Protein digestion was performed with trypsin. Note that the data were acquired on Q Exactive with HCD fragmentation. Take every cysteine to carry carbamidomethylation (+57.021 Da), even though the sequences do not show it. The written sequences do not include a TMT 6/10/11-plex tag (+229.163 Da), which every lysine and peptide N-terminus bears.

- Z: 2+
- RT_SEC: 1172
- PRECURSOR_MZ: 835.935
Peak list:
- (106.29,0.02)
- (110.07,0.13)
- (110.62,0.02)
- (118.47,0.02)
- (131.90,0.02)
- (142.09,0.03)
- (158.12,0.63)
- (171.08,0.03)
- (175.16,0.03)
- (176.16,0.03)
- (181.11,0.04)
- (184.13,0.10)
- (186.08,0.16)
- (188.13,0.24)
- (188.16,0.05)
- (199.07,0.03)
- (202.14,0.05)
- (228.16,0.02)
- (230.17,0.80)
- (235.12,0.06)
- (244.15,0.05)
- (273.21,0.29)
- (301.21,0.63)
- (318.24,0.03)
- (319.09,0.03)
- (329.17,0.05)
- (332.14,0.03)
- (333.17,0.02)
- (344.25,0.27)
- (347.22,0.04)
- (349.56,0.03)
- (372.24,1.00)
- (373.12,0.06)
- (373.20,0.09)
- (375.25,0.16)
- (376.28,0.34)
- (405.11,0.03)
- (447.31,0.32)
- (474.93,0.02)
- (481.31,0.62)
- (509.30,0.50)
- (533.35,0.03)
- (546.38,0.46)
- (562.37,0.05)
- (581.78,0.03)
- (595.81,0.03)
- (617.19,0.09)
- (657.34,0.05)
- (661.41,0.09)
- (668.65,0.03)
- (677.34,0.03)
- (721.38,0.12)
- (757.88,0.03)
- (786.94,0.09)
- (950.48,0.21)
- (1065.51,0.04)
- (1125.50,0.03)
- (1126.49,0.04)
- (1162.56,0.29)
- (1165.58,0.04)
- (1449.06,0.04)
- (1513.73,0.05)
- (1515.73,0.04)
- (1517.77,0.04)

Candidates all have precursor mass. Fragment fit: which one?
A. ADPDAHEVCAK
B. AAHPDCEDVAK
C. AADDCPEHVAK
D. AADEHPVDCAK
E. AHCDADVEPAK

AAHPDCEDVAK, option B. Match counts for b and y ions: 3 for A, 12 for B, 6 for C, 4 for D and 3 for E.

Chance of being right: 0.99
Assignments:
m/z 376.28: y1+
m/z 447.31: y2+
m/z 546.38: y3+
m/z 661.41: y4+
m/z 950.48: y6+
m/z 1065.51: y7+
m/z 1162.56: y8+
m/z 581.78: y8++
m/z 301.21: b1+
m/z 372.24: b2+
m/z 509.30: b3+
m/z 721.38: b5+
m/z 273.21: a1+
m/z 344.25: a2+
m/z 481.31: a3+
m/z 235.12: HP internal
m/z 373.12: PDC internal
m/z 405.11: DCE internal
m/z 617.19: PDCED internal
m/z 110.07: imm. H
m/z 230.17: whole tag